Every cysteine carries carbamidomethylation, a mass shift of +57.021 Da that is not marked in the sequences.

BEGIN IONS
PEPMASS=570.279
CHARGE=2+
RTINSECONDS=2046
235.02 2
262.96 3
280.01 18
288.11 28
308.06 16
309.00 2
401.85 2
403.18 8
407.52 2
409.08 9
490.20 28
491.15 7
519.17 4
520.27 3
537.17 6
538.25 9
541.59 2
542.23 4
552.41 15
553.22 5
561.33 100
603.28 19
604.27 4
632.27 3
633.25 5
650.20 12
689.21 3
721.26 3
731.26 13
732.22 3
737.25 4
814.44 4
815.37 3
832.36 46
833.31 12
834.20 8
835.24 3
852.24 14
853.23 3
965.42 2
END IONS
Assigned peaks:
m/z 288.11: y2
m/z 403.18: y3
m/z 490.20: y4
m/z 603.28: y5
m/z 731.26: y6
m/z 832.36: y7
m/z 308.06: b2
m/z 409.08: b3
m/z 537.17: b4
m/z 650.20: b5
m/z 737.25: b6
m/z 852.24: b7
m/z 965.42: b8
m/z 814.44: y7-H2O
m/z 519.17: b4-H2O
m/z 632.27: b5-H2O
m/z 633.25: b5-NH3
m/z 280.01: a2
m/z 561.33: parent-H2O^2
m/z 491.15: y4+i
m/z 604.27: y5+i
m/z 732.22: y6+i
m/z 833.31: y7+i
m/z 853.23: b7+i
Possible identities:
- CFTQLSDLR [0.99]
Molecular formula: C48H78N14O16S; Share of listed intensity explained: 84%; Observed mass: 1138.543 Da; Residues the ladder does not order: C1-F2

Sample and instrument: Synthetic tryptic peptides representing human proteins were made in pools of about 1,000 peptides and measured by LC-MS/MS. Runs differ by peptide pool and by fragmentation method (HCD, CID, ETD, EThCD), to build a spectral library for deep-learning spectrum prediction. The sample: run type: standard; material: synthetic tryptic peptide pool. These are CID spectra acquired on Orbitrap Fusion ETD. MS2 resolution: low (0.5 m/z tolerance). Sample: chemically synthesised peptides.